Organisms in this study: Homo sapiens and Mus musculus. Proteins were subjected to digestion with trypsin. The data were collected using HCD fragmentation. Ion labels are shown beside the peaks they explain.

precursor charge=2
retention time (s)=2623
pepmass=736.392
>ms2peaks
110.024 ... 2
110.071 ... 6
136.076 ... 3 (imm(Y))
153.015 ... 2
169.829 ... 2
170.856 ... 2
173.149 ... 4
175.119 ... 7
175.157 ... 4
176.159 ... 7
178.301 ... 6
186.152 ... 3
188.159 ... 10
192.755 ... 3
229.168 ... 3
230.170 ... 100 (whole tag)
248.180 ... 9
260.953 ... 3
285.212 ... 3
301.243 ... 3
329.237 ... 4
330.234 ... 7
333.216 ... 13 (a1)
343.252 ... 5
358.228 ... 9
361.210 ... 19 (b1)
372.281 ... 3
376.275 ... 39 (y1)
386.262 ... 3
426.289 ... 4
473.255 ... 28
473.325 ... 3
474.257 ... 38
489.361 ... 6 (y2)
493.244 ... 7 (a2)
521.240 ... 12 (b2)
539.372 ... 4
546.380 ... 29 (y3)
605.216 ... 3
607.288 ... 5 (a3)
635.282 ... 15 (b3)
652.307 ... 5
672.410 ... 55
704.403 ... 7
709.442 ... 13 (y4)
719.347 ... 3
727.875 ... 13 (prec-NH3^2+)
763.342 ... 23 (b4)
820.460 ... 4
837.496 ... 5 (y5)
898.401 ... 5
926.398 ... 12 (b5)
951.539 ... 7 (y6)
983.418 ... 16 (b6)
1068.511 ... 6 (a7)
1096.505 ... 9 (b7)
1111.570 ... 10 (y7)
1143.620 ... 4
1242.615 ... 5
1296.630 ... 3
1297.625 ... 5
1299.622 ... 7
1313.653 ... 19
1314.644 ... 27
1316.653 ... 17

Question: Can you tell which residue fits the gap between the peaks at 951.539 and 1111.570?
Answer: The gap comes to 160.031. The residue that fits is cysteine (C) with carbamidomethylation, residue mass 160.031.

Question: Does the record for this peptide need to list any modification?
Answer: Modified: yes (a TMT 6/10/11-plex tag on the N-terminus, carbamidomethylation on C2 and a TMT 6/10/11-plex tag on K8).

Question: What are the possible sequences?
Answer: (tmt)-MC(cam)NQYGIK(tmt) [99%]

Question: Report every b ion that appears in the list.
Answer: b1, b2, b3, b4, b5, b6 and b7.